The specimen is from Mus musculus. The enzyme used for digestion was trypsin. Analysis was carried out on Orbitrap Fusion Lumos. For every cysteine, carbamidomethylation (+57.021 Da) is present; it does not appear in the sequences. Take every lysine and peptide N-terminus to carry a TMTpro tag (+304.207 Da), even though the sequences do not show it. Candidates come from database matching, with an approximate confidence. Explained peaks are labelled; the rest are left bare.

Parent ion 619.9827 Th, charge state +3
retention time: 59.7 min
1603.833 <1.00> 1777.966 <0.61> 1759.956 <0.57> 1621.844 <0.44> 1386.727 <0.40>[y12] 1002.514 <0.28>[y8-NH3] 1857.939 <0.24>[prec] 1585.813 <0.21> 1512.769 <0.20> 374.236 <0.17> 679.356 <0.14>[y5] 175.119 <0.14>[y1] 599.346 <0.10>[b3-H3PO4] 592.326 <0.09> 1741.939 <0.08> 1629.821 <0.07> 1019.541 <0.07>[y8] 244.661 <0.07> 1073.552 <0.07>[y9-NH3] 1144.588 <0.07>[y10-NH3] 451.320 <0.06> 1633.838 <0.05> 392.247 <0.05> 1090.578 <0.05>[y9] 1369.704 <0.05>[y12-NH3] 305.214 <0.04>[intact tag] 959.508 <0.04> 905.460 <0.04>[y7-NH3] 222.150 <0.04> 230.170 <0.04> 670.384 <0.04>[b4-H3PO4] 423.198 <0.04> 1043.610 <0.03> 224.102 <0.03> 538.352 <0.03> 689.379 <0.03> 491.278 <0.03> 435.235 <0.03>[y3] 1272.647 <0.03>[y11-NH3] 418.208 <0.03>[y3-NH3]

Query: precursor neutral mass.
A neutral mass of 1856.926 Da follows from (m/z − 1.00728) × 3.

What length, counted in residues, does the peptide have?
13 residues long.

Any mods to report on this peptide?
Yes, the peptide carries phosphorylation on S1.

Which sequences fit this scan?
S[+79.9663]PQAAPSRPFPYR
Confidence: high

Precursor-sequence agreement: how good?
A theoretical m/z of 619.9826 puts the error at +0.2 ppm.